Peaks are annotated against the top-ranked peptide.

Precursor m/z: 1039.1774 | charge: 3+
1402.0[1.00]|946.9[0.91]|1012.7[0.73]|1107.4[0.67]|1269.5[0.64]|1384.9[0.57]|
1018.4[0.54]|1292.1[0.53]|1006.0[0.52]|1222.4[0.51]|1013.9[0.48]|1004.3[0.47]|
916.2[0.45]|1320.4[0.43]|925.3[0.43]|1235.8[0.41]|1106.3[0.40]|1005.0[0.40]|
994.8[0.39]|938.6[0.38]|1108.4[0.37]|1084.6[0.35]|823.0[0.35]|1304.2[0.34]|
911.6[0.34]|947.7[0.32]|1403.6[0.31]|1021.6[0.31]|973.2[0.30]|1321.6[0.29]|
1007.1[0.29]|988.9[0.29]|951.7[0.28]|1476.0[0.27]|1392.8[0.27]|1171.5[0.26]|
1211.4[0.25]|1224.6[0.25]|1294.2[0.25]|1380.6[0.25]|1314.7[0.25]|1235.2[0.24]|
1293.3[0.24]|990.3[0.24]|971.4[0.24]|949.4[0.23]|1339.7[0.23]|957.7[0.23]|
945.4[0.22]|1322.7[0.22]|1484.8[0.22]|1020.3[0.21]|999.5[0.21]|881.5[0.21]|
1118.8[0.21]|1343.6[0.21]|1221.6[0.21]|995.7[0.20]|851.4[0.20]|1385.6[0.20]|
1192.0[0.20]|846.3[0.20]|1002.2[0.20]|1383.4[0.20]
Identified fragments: 846.3 [y8], 851.4 [b7], 911.6 [b15++], 946.9 [b16++], 1107.4 [y10], 1108.4 [y10 isotope], 1222.4 [y11], 1235.2 [b21++], 1292.1 [b22++], 1320.4 [b23++], 1384.9 [b24++], 1402.0 [y24++], 1484.8 [b26++]
Suggested sequence: LAQPVWRPPEFEEELADC[Carbamidomethyl]TAELGETVK isolated at M+1
Confidence: 0.85
Other candidates: something unlisted, probability 0.15
Modifications: carbamidomethylation on C18
Chemical formula: C138H212N34O46S
Theoretical neutral mass: 3113.5016 Da
Matched intensity: 28%
Bond coverage: 11 of 26
Measured neutral mass: 3114.510 Da (M+1 peak)

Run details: Proteins were digested with trypsin. The data were collected using CID fragmentation. Fragment tolerance: 0.5 m/z.